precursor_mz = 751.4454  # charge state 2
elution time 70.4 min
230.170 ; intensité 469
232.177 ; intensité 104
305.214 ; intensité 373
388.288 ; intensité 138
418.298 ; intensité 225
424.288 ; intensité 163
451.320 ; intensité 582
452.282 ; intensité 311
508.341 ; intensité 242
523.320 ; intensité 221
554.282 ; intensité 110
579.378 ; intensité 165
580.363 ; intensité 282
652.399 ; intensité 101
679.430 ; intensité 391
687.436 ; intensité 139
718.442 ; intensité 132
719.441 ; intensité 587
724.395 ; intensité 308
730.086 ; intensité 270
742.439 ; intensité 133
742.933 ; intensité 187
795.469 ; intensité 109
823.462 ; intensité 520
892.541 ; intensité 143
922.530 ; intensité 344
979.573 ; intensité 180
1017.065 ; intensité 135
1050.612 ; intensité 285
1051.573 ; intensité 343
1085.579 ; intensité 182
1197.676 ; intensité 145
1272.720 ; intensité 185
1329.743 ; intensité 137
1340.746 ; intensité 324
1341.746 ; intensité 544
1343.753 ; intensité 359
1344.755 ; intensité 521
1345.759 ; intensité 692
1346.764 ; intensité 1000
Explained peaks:
  451.320 y1
  823.462 b5
  679.430 y3
  305.214 cleaved tag
  922.530 b6
  1051.573 b7
  452.282 b1
  724.395 b4
  1050.612 y7
  580.363 y2
  523.320 b2
  742.933 precursor-NH3 2+
  979.573 y6
  424.288 a1
  892.541 y5
  742.439 precursor-H2O 2+
  795.469 a5
ID: [+304.2071]-FASNVVEK[+304.2071]
Certainty: 0.99
Mods: a TMTpro tag on the N-terminus and a TMTpro tag on K8
Chemical formula: C56[13C]14H114N12[15N]4O19
Mass error: -2.3 ppm
Intensity explained: 41%
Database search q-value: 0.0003
Measured neutral mass: 1500.876 Da
Order not fixed by the main ion series: none

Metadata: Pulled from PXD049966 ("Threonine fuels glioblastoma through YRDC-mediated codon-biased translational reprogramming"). Sample organism: Homo sapiens. Cell pellets lysed in NP-40 buffer with protease and phosphatase inhibitors; 50 µg protein trypsin-digested, TMTpro labelled, fractionated, and analysed on an Orbitrap Fusion Lumos with MS2 acquisition. Experimental condition: strain: GSC456; material: glioblastoma stem cells; health: glioblastoma; fraction: 04. The sample was digested using trypsin. Recorded with HCD fragmentation (instrument: Orbitrap Fusion Lumos).